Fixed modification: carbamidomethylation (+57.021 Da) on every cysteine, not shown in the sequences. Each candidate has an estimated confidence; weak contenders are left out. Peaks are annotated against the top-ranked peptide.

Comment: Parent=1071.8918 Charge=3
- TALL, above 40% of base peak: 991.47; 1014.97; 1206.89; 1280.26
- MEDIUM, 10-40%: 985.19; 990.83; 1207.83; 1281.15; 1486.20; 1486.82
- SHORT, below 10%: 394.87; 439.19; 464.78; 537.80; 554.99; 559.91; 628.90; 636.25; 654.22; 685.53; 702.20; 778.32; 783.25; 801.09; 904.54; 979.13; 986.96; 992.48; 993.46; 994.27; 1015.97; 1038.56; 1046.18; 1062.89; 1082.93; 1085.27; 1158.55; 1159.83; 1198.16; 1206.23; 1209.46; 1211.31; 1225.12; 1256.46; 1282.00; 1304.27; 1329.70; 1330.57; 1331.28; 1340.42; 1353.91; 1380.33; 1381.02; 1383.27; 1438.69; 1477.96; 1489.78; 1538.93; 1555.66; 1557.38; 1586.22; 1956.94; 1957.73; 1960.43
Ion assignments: 1256.46 y11+; 628.90 y11++; 1555.66 y13+ +WL; 778.32 y13++; 1206.89 y21++; 1280.26 y22++ +F; 1329.70 y23++ +V; 1380.33 y24++ +T; 1486.20 y26++ +PD; 990.83 y26+++; 1014.97 y27+++ +A; 1557.38 y28++ +A; 1038.56 y28+++; 554.99 b6+; 654.22 b7+ +V; 801.09 b8+ +F; 1956.94 b18+; 979.13 b18++; 985.19 y26-H2O+++; 636.25 b7-H2O+; 783.25 b8-H2O+
Best candidate: VAAPDTVFPFGQAENIWLPNATDIENKVR via the M+1 peak, moderate
Observed mass: 3212.654 Da (M+1 peak)

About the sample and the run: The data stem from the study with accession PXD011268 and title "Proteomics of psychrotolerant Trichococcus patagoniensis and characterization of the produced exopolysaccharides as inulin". Sample species: Trichococcus patagoniensis. Recorded for this sample: strain: DSM 18806T; material: cells; treatment: growth at 0 °C; extract: French press lysate, in-gel tryptic digest; fraction: gel slice c. Digestion protease: trypsin. Fragmentation by CID; spectra measured on LTQ Orbitrap. MS2 resolution: low (0.5 m/z tolerance).